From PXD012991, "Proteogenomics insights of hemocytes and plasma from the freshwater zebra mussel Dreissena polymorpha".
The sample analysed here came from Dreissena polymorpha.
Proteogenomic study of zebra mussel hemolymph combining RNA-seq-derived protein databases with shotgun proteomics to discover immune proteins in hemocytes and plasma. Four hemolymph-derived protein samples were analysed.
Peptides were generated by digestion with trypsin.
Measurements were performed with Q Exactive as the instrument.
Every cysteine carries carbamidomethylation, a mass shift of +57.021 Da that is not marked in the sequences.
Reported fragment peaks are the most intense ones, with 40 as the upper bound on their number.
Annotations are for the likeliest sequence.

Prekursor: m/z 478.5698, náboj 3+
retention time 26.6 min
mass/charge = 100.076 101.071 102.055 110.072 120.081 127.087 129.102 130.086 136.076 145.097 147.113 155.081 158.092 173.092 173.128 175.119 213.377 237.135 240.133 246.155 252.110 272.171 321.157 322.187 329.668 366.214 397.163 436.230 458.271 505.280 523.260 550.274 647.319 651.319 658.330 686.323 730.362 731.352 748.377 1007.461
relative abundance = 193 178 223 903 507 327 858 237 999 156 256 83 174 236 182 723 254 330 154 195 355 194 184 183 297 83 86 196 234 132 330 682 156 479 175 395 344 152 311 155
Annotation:
- 175.119: y1
- 322.187: y2
- 436.230: y3
- 550.274: y4
- 651.319: y5
- 748.377: y6
- 173.092: b2
- 523.260: b5
- 686.323: b6
- 158.092: y1-NH3
- 730.362: y6-H2O
- 731.352: y6-NH3
- 1007.461: y8-H2O
- 155.081: b2-H2O
- 145.097: a2
- 658.330: a6
- 237.135: int(VH)
- 252.110: int(HN)
- 110.072: imm(H)
- 120.081: imm(F)
- 136.076: imm(Y)
Sequences that fit:
  ATVHNYPTNNFR (0.99)
Modified residues: none | Share of listed intensity explained: 64% | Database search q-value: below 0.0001 | Residues whose order the peaks leave open: A1-T2, V3-N5